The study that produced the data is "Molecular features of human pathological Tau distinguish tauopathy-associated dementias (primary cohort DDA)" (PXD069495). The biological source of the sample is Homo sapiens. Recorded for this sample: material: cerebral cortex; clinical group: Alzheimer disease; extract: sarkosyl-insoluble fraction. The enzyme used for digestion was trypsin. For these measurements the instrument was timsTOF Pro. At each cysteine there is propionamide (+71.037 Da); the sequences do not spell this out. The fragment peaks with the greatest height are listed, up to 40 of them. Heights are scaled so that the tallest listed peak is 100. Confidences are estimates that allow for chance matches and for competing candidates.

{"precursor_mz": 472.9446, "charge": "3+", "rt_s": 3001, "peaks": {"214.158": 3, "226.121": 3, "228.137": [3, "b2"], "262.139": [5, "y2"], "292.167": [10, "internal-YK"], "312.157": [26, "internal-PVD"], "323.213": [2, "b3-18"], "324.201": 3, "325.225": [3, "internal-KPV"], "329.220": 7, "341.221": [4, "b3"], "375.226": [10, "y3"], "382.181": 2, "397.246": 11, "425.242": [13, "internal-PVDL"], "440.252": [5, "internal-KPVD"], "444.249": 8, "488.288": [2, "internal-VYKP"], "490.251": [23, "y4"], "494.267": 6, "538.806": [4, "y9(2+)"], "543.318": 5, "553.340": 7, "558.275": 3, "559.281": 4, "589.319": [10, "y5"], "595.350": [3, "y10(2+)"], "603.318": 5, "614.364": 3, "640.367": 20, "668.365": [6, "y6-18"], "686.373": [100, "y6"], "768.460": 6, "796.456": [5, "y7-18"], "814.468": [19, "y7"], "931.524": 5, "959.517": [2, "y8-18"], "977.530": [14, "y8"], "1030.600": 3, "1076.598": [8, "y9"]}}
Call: VQIVYKPVDLS(fo)K (good, 90%)
Mods: formylation on S11
Chemical formula: C66H109N15O19
Matched intensity: 73%
Cleavages seen: 9 of 11
Protein: Microtubule-associated protein tau (MAPT, P10636)
Protein positions: 623-634
Organism: Homo sapiens